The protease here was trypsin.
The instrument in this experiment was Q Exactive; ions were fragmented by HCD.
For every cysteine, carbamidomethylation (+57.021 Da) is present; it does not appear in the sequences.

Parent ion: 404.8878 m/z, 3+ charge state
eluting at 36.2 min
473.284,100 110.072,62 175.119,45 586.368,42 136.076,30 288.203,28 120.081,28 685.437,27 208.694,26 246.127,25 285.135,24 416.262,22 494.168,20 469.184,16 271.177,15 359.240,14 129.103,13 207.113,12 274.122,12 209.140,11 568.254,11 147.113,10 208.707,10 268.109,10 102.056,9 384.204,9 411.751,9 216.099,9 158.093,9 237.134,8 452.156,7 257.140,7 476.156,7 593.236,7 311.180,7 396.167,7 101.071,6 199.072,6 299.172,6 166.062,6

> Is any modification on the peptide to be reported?
None.

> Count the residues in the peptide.
11 residues.

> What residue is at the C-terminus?
The residue is arginine (R).

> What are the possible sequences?
* NEFHVLGGAIR: 99%

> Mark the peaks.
[(175.12, "y1"), (288.20, "y2"), (359.24, "y3"), (416.26, "y4"), (473.28, "y5"), (586.37, "y6"), (685.44, "y7"), (411.75, "y8^2"), (158.09, "y1-NH3"), (271.18, "y2-NH3"), (216.10, "a2"), (209.14, "int. HV-CO"), (237.13, "int. HV"), (257.14, "int. FH-CO"), (285.14, "int. FH"), (299.17, "int. LGGA"), (384.20, "int. FHV"), (102.06, "E immonium"), (110.07, "H immonium"), (120.08, "F immonium")]